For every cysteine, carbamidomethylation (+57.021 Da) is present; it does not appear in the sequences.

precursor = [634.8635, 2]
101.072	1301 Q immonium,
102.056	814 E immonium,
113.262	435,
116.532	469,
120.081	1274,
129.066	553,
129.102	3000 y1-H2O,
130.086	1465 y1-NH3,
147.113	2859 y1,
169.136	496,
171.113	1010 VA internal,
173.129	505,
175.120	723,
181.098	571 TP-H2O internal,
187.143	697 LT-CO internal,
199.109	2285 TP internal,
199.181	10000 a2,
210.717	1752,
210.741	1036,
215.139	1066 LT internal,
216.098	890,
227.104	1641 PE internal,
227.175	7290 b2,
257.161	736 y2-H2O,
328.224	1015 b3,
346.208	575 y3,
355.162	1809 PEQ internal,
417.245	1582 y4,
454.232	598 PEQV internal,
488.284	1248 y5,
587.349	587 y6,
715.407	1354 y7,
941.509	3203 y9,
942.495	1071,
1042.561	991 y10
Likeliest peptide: ILTPEQVAAAQK (0.99)
Elemental formula: C56H97N15O18 | Share of listed intensity explained: 84% | Bond coverage: 8 of 11 | Protein match: Phasin (phaP1, Q0KBV4) | Residues: 2-13 | Organism: Cupriavidus necator | Precursor neutral mass: 1267.712 Da

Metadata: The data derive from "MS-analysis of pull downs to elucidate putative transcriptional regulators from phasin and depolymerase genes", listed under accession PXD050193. Sample organism: Cupriavidus necator H16. Recorded for this sample: strain: Re2058/pCB113 (derived from H16); material: promoter pull-down eluate from crude protein extract; medium: mineral salts medium with canola oil and urea; treatment: promoter DNA pull-down. The proteins were cleaved with trypsin. The measurements were made on Q Exactive HF. Fragment m/z values are singly charged equivalents where a charge could be assigned, and as recorded otherwise.